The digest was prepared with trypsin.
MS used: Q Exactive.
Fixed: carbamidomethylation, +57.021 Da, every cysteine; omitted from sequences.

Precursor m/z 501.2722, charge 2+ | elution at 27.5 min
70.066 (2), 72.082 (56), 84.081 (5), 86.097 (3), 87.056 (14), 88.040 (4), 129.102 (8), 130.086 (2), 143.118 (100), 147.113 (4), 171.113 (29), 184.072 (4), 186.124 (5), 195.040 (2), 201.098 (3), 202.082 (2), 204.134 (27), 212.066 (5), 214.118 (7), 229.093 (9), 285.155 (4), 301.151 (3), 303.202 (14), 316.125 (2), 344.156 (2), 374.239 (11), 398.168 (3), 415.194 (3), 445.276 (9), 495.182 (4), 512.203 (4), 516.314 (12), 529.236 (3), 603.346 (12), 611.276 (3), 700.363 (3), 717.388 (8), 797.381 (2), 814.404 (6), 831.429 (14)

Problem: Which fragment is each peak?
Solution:
* 72.08 = immonium V
* 84.08 = immonium K-NH3
* 87.06 = immonium N
* 129.10 = y1-H2O
* 130.09 = y1-NH3
* 143.12 = a2
* 147.11 = y1
* 171.11 = b2
* 184.07 = int. NS-H2O
* 186.12 = y2-H2O
* 201.10 = int. NN-CO
* 202.08 = int. NS
* 204.13 = y2
* 214.12 = int. VN
* 229.09 = int. NN
* 285.16 = b3
* 301.15 = int. SAAA
* 303.20 = y3
* 316.13 = int. NNS
* 344.16 = int. NSAA
* 374.24 = y4
* 415.19 = int. VNNS
* 445.28 = y5
* 516.31 = y6
* 603.35 = y7
* 611.28 = b7-NH3
* 700.36 = y8-NH3
* 717.39 = y8
* 814.40 = y9-NH3
* 831.43 = y9

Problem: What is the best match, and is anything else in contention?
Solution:
1) AVNNSAAAVGK (prob. 99%)

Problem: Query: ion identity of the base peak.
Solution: The annotation at m/z 143.118 is a2, which stands for the first 2 residues (AV), charge 1+, minus CO.